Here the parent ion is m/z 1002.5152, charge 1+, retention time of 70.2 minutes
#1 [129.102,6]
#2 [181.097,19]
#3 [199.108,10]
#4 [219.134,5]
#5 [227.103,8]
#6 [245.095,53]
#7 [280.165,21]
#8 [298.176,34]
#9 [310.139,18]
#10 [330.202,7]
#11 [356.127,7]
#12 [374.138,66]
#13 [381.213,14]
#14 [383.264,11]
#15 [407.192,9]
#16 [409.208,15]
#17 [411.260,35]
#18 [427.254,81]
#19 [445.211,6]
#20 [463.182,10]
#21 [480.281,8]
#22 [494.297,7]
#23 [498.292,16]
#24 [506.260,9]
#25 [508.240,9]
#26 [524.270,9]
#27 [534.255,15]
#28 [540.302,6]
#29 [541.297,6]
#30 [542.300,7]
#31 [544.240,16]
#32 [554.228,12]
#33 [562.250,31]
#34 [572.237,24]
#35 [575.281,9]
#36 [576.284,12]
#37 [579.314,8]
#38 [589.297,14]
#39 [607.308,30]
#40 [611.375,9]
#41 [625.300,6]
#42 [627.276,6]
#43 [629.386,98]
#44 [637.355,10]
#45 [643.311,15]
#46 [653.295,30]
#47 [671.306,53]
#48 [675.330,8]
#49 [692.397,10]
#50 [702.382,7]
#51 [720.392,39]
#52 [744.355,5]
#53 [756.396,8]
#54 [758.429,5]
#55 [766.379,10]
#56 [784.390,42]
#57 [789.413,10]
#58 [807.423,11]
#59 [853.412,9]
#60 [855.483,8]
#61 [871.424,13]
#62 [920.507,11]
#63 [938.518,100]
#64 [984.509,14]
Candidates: {"M[+15.9949]PEPTVLSL": "99%"}
PTMs: oxidation on M1
Formula: C44H75N9O15S
Monoisotopic mass: 1001.5103 Da
Mass error: -2.4 ppm
Intensity explained: 70%
Bond coverage: 7 of 8
Protein: Mitochondrial import receptor subunit TOM7 homolog (TOMM7, Q9P0U1)
Residues: 44-52
Observed mass: 1001.508 Da
Identified fragments:
* 181.097 = b2-CH4SO
* 219.134 = y2
* 245.095 = b2
* 280.165 = PTV-H2O internal
* 298.176 = PTV internal
* 310.139 = b3-CH4SO
* 374.138 = b3
* 407.192 = b4-CH4SO
* 411.260 = PTVL internal
* 498.292 = PTVLS internal
* 508.240 = b5-CH4SO
* 524.270 = PEPTV internal
* 544.240 = a5
* 554.228 = b5-H2O
* 572.237 = b5
* 607.308 = b6-CH4SO
* 611.375 = y6-H2O
* 629.386 = y6
* 637.355 = PEPTVL internal
* 643.311 = a6
* 653.295 = b6-H2O
* 671.306 = b6
* 720.392 = b7-CH4SO
* 756.396 = a7
* 758.429 = y7
* 766.379 = b7-H2O
* 784.390 = b7
* 807.423 = b8-CH4SO
* 853.412 = b8-H2O
* 855.483 = y8
* 871.424 = b8
* 938.518 = prec-CH4SO
* 984.509 = prec-H2O

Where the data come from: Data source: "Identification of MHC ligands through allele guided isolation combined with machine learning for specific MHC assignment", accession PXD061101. This sample is of Homo sapiens origin. The study tests how the acetonitrile concentration used to elute MHC class I ligands from C18 cartridges changes which ligands are recovered, including modified peptides and allele-specific ligands. Immunoprecipitated MHC eluates from one cell line lysate were split and eluted with 5%, 20%, 35%, 50% acetonitrile or a sequential mix. The data also support a new MHC class I ligand prediction algorithm. Sample details: strain: LP-1; material: cell line MHC class I immunopeptides; extract: sequential acetonitrile elution (mix). The spectra come from peptides that were not subjected to protease digestion. Fragment spectra were generated by HCD and measured on Q Exactive.